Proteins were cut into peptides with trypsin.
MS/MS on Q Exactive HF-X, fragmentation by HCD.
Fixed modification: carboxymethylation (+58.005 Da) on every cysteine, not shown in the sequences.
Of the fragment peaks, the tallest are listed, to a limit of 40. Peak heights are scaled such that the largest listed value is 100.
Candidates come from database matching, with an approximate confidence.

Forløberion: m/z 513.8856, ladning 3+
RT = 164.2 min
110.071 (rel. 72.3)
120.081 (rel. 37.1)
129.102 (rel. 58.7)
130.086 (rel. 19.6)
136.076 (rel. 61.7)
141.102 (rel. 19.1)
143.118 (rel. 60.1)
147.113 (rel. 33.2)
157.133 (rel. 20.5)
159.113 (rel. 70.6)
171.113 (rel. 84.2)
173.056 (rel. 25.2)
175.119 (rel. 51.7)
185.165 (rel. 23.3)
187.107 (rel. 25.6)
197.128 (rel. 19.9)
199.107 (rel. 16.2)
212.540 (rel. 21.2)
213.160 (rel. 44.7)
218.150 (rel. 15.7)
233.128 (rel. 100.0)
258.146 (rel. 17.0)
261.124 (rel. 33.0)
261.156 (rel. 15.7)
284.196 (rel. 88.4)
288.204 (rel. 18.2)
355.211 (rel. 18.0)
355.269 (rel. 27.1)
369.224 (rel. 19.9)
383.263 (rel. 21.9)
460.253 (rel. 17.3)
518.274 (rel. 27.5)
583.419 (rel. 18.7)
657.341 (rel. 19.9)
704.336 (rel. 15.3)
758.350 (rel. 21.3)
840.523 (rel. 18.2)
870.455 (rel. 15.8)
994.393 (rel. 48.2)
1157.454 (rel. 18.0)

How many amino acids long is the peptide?
Number of residues: 13.

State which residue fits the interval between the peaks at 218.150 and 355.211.
The difference is 137.061, which corresponds to histidine (H), residue mass 137.059.

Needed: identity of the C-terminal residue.
Lysine, i.e. K.

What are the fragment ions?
{"y1 +K": 147.113, "y2 +A": 218.150, "y3 +H": 355.211, "y4 +Y": 518.274, "y6 +AD": 704.336, "y8 +CE": 994.393, "y9 +Y": 1157.454, "b2 +DG": 173.056, "y1-H2O": 129.102, "y1-NH3": 130.086, "a3": 258.146, "immonium H": 110.071, "immonium Y": 136.076}

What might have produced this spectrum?
1. DGLPYCEADYHAK (99%)